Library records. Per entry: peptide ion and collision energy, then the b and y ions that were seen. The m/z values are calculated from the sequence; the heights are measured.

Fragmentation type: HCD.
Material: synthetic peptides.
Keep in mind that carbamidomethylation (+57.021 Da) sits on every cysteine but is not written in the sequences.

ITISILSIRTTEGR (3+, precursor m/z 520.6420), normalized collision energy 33
723.917 73.7 <y13^2+>
673.394 100.0 <y12^2+>
664.893 3.9 <b12^2+>
616.852 75.4 <y11^2+>
573.336 18.4 <y10^2+>
563.278 2.5 <y5>
516.793 13.7 <y9^2+>
460.251 6.2 <y8^2+>
232.140 12.0 <y2>
215.139 22.6 <b2>
175.119 15.5 <y1>

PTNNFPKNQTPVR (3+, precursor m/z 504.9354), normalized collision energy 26
1086.605 1.4 <y9>
939.537 16.0 <y8>
842.484 3.7 <y7>
799.410 4.5 <b7>
714.389 28.5 <y6>
708.373 100.0 <y12^2+>
671.315 4.3 <b6>
657.849 65.0 <y11^2+>
620.309 1.2 <b11^2+>
600.828 11.2 <y10^2+>
600.346 15.7 <y5>
574.262 18.7 <b5>
571.783 2.9 <b10^2+>
543.806 12.2 <y9^2+>
521.259 1.7 <b9^2+>
472.288 20.3 <y4>
470.272 27.5 <y8^2+>
457.230 4.7 <b8^2+>
427.194 8.5 <b4>
421.746 2.6 <y7^2+>
400.208 2.1 <b7^2+>
371.240 24.5 <y3>
357.698 2.4 <y6^2+>
313.151 3.1 <b3>
300.677 0.4 <y5^2+>
199.108 14.8 <b2>
186.124 0.6 <y3^2+>
175.119 7.1 <y1>

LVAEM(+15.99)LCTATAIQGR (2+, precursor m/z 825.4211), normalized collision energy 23
1237.603 16.5 <y11>
1090.567 34.6 <y10>
977.483 100.0 <y9>
817.453 63.9 <y8>
719.345 43.6 <y13^2+>
716.405 39.5 <y7>
673.359 16.5 <b6>
645.368 60.2 <y6>
560.275 12.8 <b5>
544.320 17.7 <y5>
473.283 33.8 <y4>
360.199 60.0 <y3>
284.197 13.6 <b3>
232.140 45.1 <y2>
213.160 17.5 <b2>
175.119 7.6 <y1>

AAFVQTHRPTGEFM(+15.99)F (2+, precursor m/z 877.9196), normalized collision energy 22
1366.621 15.9 <y11>
1295.649 11.3 <b12>
1238.562 24.4 <y10>
1137.515 25.1 <y9>
1109.585 8.0 <b10>
1000.456 33.5 <y8>
911.485 57.0 <b8>
844.355 50.3 <y7>
806.882 21.2 <y13^2+>
795.380 100.0 <b14^2+>
755.383 16.8 <b7>
733.348 21.5 <y12^2+>
721.862 25.3 <b13^2+>
683.814 11.2 <y11^2+>
648.328 14.7 <b12^2+>
618.325 7.4 <b6>
517.277 5.1 <b5>
460.190 13.5 <y3>
389.218 18.1 <b4>
313.122 12.5 <y2>
290.150 28.8 <b3>

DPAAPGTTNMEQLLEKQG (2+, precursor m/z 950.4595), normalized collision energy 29
1545.758 4.0 <y14>
1448.705 1.3 <y13>
1439.683 0.3 <b14>
1391.683 0.7 <y12>
1326.599 0.8 <b13>
1290.636 2.1 <y11>
1213.515 1.0 <b12>
1189.588 2.3 <y10>
1075.545 1.7 <y9>
956.414 1.1 <b10>
944.505 3.2 <y8>
912.943 0.4 <b17^2+>
892.946 1.2 <y17^2+>
825.374 0.7 <b9>
815.462 2.8 <y7>
808.901 7.5 <y15^2+>
773.383 42.8 <y14^2+>
724.856 0.3 <y13^2+>
711.331 0.9 <b8>
687.404 3.6 <y6>
610.283 1.4 <b7>
574.320 5.2 <y5>
509.235 1.2 <b6>
461.235 7.6 <y4>
452.214 1.9 <b5>
355.161 55.8 <b4>
332.193 14.6 <y3>
284.124 100.0 <b3>
213.087 19.8 <b2>
204.098 6.7 <y2>

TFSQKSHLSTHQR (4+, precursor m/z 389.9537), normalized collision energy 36
965.491 19.3 <y8>
878.459 11.6 <y7>
741.400 52.2 <y6>
628.316 100.0 <y5>
592.309 6.7 <b5>
547.297 5.4 <y9^2+>
541.284 26.1 <y4>
483.249 9.5 <y8^2+>
440.236 31.7 <y3>
439.733 18.7 <y7^2+>
314.662 6.0 <y5^2+>
303.178 33.0 <y2>
220.622 21.5 <y3^2+>
175.119 36.0 <y1>

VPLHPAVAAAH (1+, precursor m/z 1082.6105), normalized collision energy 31
983.542 14.2 <y10>
927.541 49.8 <b10>
856.504 34.2 <b9>
785.467 23.5 <b8>
773.405 17.6 <y8>
714.430 24.7 <b7>
636.346 100.0 <y7>
615.361 25.1 <b6>
447.271 56.8 <b4>
227.114 8.2 <y2>
156.077 11.9 <y1>

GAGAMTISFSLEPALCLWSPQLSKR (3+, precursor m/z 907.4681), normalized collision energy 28
1555.841 23.9 <y13>
1387.751 6.3 <y11>
1274.667 12.8 <y10>
1165.556 5.2 <b12>
1114.637 13.7 <y9>
1016.538 100.0 <y17^2+>
1001.553 25.1 <y8>
943.004 21.2 <y16^2+>
899.488 24.8 <y15^2+>
842.946 21.5 <y14^2+>
815.473 27.5 <y7>
778.424 64.4 <y13^2+>
728.441 26.3 <y6>
694.379 6.0 <y11^2+>
689.329 10.0 <b8>
637.837 4.6 <y10^2+>
503.330 2.6 <y4>
408.240 4.2 <y7^2+>
390.246 6.6 <y3>
388.165 3.0 <b5>
364.724 3.8 <y6^2+>
257.124 4.1 <b4>
186.087 2.1 <b3>
175.119 9.2 <y1>

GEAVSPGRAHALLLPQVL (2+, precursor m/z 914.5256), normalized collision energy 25
1384.842 2.0 <y13>
1372.770 78.9 <b14>
1259.686 18.2 <b13>
1146.601 7.2 <b12>
1033.517 6.2 <b11>
962.480 4.3 <b10>
848.978 63.5 <b17^2+>
825.421 3.6 <b9>
821.494 3.8 <y16^2+>
799.444 28.2 <b16^2+>
785.975 1.6 <y15^2+>
736.441 4.0 <y14^2+>
692.925 6.1 <y13^2+>
686.888 30.2 <b14^2+>
630.346 15.1 <b13^2+>
573.804 3.8 <b12^2+>
569.366 16.7 <y5>
456.282 100.0 <y4>
444.209 1.9 <b5>
357.177 1.8 <b4>
258.108 2.2 <b3>

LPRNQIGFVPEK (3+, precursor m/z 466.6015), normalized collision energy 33
926.521 1.7 <b8>
789.451 3.0 <y7>
779.452 3.4 <b7>
722.431 1.8 <b6>
676.366 33.7 <y6>
642.857 37.5 <y11^2+>
619.345 4.6 <y5>
609.347 37.9 <b5>
594.330 4.9 <y10^2+>
481.288 5.3 <b4>
472.277 10.2 <y4>
395.229 2.2 <y7^2+>
373.208 100.0 <y3>
367.245 1.6 <b3>
305.177 19.7 <b5^2+>
276.155 5.3 <y2>
211.144 4.8 <b2>
187.108 3.5 <y3^2+>
147.113 22.1 <y1>

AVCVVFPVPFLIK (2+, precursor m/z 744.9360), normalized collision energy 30
1318.759 5.0 <y11>
1158.729 15.5 <y10>
1116.591 0.2 <b10>
1059.660 46.3 <y9>
960.592 73.3 <y8>
872.470 0.6 <b8>
813.523 86.0 <y7>
773.401 0.8 <b7>
716.471 4.3 <y6>
676.349 3.1 <b6>
659.883 0.6 <y11^2+>
617.402 95.2 <y5>
529.280 17.3 <b5>
520.349 1.8 <y4>
480.799 1.4 <y8^2+>
430.212 62.4 <b4>
407.265 2.1 <y7^2+>
373.281 7.1 <y3>
331.143 100.0 <b3>
260.197 6.1 <y2>
171.113 14.5 <b2>
147.113 4.8 <y1>

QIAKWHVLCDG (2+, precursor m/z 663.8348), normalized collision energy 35
1085.520 22.9 <y9>
1014.483 8.6 <y8>
976.573 2.8 <b8>
886.388 13.0 <y7>
764.420 10.9 <b6>
700.308 30.8 <y6>
627.361 5.1 <b5>
563.249 4.9 <y5>
507.745 2.8 <y8^2+>
464.181 13.1 <y4>
441.282 3.6 <b4>
382.714 3.8 <b6^2+>
351.097 100.0 <y3>
313.187 10.9 <b3>
242.150 21.7 <b2>
191.066 12.5 <y2>